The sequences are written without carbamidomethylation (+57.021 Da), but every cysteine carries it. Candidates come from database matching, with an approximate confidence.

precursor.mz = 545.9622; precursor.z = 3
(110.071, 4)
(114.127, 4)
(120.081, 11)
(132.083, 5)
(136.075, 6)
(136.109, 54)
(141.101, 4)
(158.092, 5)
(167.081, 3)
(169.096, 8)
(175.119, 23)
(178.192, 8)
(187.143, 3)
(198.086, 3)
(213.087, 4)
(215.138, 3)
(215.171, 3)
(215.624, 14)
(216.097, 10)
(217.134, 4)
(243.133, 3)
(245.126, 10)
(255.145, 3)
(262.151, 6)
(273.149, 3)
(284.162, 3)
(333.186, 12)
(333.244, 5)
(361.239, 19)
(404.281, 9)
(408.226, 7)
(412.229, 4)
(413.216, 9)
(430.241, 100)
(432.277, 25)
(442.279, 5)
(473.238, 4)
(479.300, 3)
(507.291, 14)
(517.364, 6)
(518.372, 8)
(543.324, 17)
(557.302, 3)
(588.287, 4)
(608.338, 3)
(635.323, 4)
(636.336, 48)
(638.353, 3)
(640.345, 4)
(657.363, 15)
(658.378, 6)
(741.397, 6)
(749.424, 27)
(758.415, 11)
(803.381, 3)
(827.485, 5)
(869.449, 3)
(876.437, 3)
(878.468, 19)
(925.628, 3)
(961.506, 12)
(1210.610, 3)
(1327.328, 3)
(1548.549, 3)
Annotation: y1 175.119, y2 262.151, y3 333.186, y4 430.241, y4 2+ 215.624, y5 543.324, y6 657.363, y7 758.415, b3 408.226, b4 507.291, b5 636.336, b6 749.424, b7 878.468, y1-NH3 158.092, y2-NH3 245.126, y4-H2O 412.229, y4-NH3 413.216, y6-NH3 640.345, y7-NH3 741.397, y8-H2O 869.449, b8-H2O 961.506, a1 136.109, a4 479.300, a5 608.338, int. PA-CO 141.101, int. PA 169.096, int. TN-H2O 198.086, int. EL-CO 215.138, int. TN 216.097, int. EL 243.133, int. PFVE 473.238, immonium F 120.081
Candidates, best first:
- (+32.06)-MPFVELETNLPASR - 90%
Modifications: a deuterated dimethyl label on the N-terminus; Elemental formula: C73H114[2H]4N18O22S; Calculated monoisotopic mass: 1634.8640 Da; Backbone bonds with an ion: 11 of 13; Protein match: D-dopachrome decarboxylase (Ddt, O35215); Organism: Mus musculus; Residues whose order the peaks leave open: M1-F3

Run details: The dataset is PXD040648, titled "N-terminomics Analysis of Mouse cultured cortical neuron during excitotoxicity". Sample organism: Mus musculus. Experimental condition: strain: C57BL/6; material: primary cortical neurons (embryonic, 7 days in vitro); medium: neurobasal medium with B27; extract: N-terminal peptide enrichment (TAILS); fraction: fraction 2. Proteolysis was carried out with trypsin. Spectra were recorded on LTQ Orbitrap using HCD fragmentation.